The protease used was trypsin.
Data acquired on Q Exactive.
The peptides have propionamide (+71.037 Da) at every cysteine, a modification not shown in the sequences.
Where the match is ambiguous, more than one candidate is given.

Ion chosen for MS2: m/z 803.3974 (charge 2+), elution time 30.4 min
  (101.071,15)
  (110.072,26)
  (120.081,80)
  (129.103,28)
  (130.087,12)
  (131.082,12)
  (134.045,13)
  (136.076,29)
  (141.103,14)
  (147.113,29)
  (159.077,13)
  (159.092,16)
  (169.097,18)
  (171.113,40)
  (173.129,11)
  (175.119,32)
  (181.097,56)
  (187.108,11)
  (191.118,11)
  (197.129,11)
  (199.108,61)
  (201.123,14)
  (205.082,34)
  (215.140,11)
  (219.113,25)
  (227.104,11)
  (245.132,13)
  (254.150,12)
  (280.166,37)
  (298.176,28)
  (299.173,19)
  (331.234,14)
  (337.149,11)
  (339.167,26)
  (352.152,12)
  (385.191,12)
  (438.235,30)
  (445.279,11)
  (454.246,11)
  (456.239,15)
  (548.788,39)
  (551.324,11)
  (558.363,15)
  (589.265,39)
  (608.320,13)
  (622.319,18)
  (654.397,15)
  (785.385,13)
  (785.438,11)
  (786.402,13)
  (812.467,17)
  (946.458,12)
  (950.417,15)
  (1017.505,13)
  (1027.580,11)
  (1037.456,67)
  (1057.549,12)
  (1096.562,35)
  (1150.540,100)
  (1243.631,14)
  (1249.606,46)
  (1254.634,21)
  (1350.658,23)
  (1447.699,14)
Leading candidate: GTPTVISRPESEFAD [firm]
Mods: none; Molecular formula: C69H108N18O26; Precursor error: +7.5 ppm; Cleavages seen: 10 of 14; Precursor neutral mass: 1604.780 Da; Stretches of unproven order: G1-T2, P9-E12
Identified fragments: immonium F (120.081) | a2 (131.082) | y1 (134.045) | b2 (159.077) | y2 (205.082) | internal-PTV-H2O (280.166) | internal-PTV (298.176) | b4-H2O (339.167) | y3 (352.152) | b5-H2O (438.235) | b6-H2O (551.324) | internal-PTVISR (654.397) | b8 (812.467) | y8 (950.417) | y9 (1037.456) | y10 (1150.540) | y11 (1249.606) | b12 (1254.634) | y12 (1350.658) | y13 (1447.699)